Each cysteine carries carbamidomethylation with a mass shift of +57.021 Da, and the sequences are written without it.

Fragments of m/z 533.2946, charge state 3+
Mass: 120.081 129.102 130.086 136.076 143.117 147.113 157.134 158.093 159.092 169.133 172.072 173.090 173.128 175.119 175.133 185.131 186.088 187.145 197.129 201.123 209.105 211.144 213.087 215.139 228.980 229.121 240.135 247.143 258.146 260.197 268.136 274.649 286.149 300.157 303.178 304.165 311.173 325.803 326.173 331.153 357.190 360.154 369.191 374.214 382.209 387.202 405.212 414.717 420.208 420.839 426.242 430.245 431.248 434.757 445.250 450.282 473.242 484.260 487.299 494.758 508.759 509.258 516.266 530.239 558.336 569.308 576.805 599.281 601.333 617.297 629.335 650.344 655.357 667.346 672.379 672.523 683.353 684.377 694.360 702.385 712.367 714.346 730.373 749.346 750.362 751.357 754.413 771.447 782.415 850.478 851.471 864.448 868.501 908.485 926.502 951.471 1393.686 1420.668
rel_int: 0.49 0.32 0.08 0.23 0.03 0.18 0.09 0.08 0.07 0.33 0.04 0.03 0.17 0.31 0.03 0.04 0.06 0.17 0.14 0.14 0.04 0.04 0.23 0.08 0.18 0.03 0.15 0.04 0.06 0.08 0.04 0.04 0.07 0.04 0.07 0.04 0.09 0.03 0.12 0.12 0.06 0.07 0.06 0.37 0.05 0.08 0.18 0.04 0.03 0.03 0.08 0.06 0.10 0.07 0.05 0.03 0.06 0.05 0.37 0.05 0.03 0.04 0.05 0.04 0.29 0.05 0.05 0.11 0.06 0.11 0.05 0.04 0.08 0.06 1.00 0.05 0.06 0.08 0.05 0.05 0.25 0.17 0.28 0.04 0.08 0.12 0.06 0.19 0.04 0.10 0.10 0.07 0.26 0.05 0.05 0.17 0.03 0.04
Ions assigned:
y6 672.379
F immonium 120.081
y3 374.214
y4 487.299
internal PV-CO 169.133
y1 175.119
y5 558.336
b6 730.373
y8 868.501
b6-H2O 712.367
internal PD 213.087
y7 771.447
b3 405.212
b2-H2O 240.135
internal PV 197.129
internal PDL 326.173
b5-H2O 599.281
b5 617.297
y8-NH3 851.471
internal PVN 311.173
internal AL-CO 157.134
y6-NH3 655.357
y1-NH3 158.093
y8-NH3(2+) 426.242
b3-H2O 387.202
y2-NH3 286.149
y2 303.178
internal FPD 360.154
y8(2+) 434.757
y3-NH3 357.190
y7-NH3 754.413
b2 258.146
internal FPDL 473.242
internal NA 186.088
a6 702.385
b8-H2O 908.485
b8 926.502
internal PVNA 382.209
b4-H2O 484.260
internal LP 211.144
internal AL 185.131
Sequence: EKFPDLPVNALAQR
Probability correct: 0.99
Runners-up: none
PTMs: none
Chemical formula: C72H116N20O21
Monoisotopic mass: 1596.8624 Da
Explained intensity: 61%
Bond coverage: 11 of 13
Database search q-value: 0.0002

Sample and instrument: Sample conditions: organism: Metallosphaera javensis; material: whole cells; treatment: none (host monoculture). Protease for the digest: trypsin. Instrument: Orbitrap Exploris 480, HCD.